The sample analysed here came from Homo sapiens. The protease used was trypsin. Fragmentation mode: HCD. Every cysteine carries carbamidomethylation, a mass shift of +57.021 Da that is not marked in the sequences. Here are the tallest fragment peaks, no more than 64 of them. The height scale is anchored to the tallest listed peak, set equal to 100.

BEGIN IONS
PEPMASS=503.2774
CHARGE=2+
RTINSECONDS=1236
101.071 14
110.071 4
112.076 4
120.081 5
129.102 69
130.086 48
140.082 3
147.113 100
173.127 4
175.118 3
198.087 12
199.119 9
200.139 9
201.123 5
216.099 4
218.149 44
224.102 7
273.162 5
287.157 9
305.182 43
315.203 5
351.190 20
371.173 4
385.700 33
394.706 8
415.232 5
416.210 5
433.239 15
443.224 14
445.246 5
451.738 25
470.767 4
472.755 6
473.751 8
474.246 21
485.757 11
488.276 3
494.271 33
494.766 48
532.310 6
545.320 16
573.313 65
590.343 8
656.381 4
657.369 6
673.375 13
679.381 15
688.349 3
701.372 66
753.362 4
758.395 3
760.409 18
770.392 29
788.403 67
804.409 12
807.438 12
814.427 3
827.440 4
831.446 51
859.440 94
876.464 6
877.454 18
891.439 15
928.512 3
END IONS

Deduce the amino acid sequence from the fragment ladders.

The neutral mass of the precursor (m/z 503.2774, 2+) is 1004.540 Da.

y ions in order from the C-terminus, measured from water plus a proton (19.018):
y1 147.113: +128.095 = K
y2 218.149: +71.036 = A
y3 305.182: +87.033 = S
y4 433.239: +128.057 = Q
y5 532.310: +99.071 = V
y6 679.381: +147.071 = F
y7 807.438: +128.057 = Q
Difference between MH+ and the last y ion: 198.11 = a gap consistent with P + T

b ions in order from the N-terminus, measured from a proton (1.007):
b? 199.119: +198.112 = a gap consistent with P + T
b? 474.246: +275.127 = a gap consistent with F + Q, or K + M(+15.99)
b? 573.313: +99.067 = V
b? 701.372: +128.059 = Q
b? 788.403: +87.031 = S
b? 859.440: +71.037 = A
Remaining mass between the last b ion and MH+ - H2O: 128.10 = K

The steps fix [198.112 Da]QFVQSAK, where a mass stands for residues that they leave open.

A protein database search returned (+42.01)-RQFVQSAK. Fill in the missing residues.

198.112: (+42.01)-R, 198.112 by calculation
The whole peptide comes to 1004.540 Da, against 1004.540 measured.

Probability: 99%
Fragment assignments: 101.071 is Imm-Q | 120.081 is Imm-F | 129.102 is y1-H2O | 130.086 is y1-NH3 | 147.113 is y1 | 198.087 is int. QS-H2O | 199.119 is b1 | 200.139 is y2-H2O | 201.123 is y2-NH3 | 216.099 is int. QS | 218.149 is y2 | 287.157 is b4(2+) | 305.182 is y3 | 351.190 is b5(2+) | 385.700 is b6-H2O(2+) | 394.706 is b6(2+) | 415.232 is y4-H2O | 416.210 is y4-NH3 | 433.239 is y4 | 474.246 is b3 | 494.271 is prec-H2O(2+) | 494.766 is prec-NH3(2+) | 532.310 is y5 | 545.320 is a4 | 573.313 is b4 | 673.375 is a5 | 679.381 is y6 | 701.372 is b5 | 760.409 is a6 | 770.392 is b6-H2O | 788.403 is b6 | 807.438 is y7 | 831.446 is a7 | 859.440 is b7